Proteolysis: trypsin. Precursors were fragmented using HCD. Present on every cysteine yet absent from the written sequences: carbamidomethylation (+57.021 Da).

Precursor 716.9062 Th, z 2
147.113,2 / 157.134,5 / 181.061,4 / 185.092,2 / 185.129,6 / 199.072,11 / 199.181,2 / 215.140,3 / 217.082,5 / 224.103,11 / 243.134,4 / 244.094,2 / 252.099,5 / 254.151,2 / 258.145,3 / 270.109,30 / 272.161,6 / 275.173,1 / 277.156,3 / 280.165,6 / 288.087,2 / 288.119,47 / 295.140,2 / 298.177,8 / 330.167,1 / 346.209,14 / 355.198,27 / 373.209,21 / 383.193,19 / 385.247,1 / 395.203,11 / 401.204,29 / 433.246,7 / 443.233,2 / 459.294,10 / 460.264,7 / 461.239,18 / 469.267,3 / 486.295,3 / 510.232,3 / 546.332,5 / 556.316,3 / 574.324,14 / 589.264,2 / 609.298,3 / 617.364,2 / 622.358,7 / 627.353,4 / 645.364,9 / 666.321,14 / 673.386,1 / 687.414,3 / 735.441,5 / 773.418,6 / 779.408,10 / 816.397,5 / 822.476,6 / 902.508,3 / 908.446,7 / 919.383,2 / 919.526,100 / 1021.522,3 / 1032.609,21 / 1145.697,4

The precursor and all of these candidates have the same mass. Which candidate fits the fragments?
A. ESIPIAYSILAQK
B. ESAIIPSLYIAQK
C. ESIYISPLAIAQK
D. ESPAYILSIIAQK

The answer is B.

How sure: secure
Annotated peaks: 147.11 is y1 | 275.17 is y2 | 346.21 is y3 | 459.29 is y4 | 622.36 is y5 | 735.44 is y6 | 822.48 is y7 | 919.53 is y8 | 460.26 is y8^2+ | 1032.61 is y9 | 1145.70 is y10 | 217.08 is b2 | 288.12 is b3 | 401.20 is b4 | 258.15 is y2-NH3 | 902.51 is y8-NH3 | 199.07 is b2-H2O | 270.11 is b3-H2O | 383.19 is b4-H2O | 373.21 is a4 | 157.13 is int AI-CO | 185.09 is int PS | 185.13 is int AI | 254.15 is int SAI-H2O | 272.16 is int SAI | 277.16 is int LY | 280.17 is int IPS-H2O | 298.18 is int IPS | 385.25 is int SAII | 461.24 is int PSLY | 574.32 is int PSLYI | 645.36 is int PSLYIA